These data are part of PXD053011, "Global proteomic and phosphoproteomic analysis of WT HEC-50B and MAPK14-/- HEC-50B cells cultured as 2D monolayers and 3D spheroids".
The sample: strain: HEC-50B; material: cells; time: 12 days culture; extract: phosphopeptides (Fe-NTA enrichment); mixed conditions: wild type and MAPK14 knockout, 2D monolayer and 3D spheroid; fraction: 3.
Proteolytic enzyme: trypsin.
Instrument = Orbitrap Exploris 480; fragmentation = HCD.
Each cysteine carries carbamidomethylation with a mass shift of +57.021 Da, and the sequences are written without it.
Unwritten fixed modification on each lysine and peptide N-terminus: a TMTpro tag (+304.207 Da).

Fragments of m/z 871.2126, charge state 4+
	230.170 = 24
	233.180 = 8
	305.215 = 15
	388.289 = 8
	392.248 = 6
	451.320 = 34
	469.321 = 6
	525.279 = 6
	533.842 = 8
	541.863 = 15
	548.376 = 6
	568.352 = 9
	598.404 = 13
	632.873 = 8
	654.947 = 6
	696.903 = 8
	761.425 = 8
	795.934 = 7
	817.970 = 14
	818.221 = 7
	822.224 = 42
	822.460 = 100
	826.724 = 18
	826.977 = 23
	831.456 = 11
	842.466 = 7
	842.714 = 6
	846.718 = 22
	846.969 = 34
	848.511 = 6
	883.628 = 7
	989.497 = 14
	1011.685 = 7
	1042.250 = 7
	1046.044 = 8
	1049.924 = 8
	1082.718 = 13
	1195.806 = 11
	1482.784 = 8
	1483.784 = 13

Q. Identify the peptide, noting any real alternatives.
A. SLKES[+79.9663]EQES[+79.9663]EEEILAQKK
Assignment confidence: 99%

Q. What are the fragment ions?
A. 846.969: precursor-H3PO4⁴⁺ M+1, 451.320: y1, 846.718: precursor-H3PO4⁴⁺, 305.215: whole tag, 541.863: y4²⁺, 598.404: y5²⁺, 1082.718: y4, 1195.806: y5, 568.352: b5-H3PO4²⁺, 533.842: b4²⁺, 696.903: b7-H3PO4²⁺, 632.873: b6-H3PO4²⁺, 761.425: b8-H3PO4²⁺, 1011.685: y3, 883.628: y2, 392.248: b1, 654.947: y6²⁺, 848.511: y9²⁺, 469.321: b3²⁺